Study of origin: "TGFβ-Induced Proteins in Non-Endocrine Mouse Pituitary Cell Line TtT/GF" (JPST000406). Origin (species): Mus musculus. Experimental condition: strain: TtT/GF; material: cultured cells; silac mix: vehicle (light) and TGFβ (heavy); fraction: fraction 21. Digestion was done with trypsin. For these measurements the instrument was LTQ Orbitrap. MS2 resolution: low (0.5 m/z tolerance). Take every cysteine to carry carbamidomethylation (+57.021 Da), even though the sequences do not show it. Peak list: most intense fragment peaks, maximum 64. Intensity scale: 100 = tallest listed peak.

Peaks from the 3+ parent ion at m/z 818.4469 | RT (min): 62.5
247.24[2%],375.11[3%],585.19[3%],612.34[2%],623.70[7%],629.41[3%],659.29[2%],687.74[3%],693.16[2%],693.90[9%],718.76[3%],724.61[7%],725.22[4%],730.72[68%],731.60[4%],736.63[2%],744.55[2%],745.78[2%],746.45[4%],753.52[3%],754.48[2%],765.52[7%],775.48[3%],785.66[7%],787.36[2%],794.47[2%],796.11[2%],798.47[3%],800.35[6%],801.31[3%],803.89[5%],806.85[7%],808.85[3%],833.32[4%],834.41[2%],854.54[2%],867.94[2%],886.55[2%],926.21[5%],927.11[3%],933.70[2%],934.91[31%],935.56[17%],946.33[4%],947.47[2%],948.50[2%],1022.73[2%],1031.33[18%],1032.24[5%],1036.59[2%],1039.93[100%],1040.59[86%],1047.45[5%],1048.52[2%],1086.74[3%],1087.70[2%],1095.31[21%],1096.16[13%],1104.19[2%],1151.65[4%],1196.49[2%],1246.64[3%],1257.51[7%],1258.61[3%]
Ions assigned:
746.45,y6
833.32,y7 +S
946.33,y8 +L
1047.45,y9 +T
1257.51,y11 +PL
629.41,y11^2+
753.52,y13^2+ +NK(+6.02)
886.55,y15^2+ +HE
934.91,y16^2+ +P
1039.93,y18^2+ +PL
693.90,y18^3+
375.11,b3 +VFQ
585.19,b5 +PL
948.50,b8 +PHE
1196.49,b10 +NK(+6.02)
854.54,b15^2+
1095.31,y19-H2O^2+
730.72,y19-H2O^3+ or y19-NH3^3+
1031.33,y18-H2O^2+ or y18-NH3^2+
834.41,y7 isotope
947.47,y8 isotope
1048.52,y9 isotope
1258.61,y11 isotope
Top hit: VFQPLPHENK(+6.02)PLTLSSYQTNK(+6.02) (confidence 99%)
Modified residues: a heavy SILAC label on K10 and a heavy SILAC label on K21
Elemental formula: C99[13C]12H173N29O33
Monoisotopic mass: 2452.3153 Da
Error: +1.4 ppm
Share of listed intensity explained: 56%
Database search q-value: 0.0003
Protein match: Cystatin-B (Cstb, Q62426)
Location: 69-89
Protein's organism: Mus musculus
Residues the ladder does not order: V1-Q3, P4-L5, H7-E8, N9-K10, P11-L12, S16-K21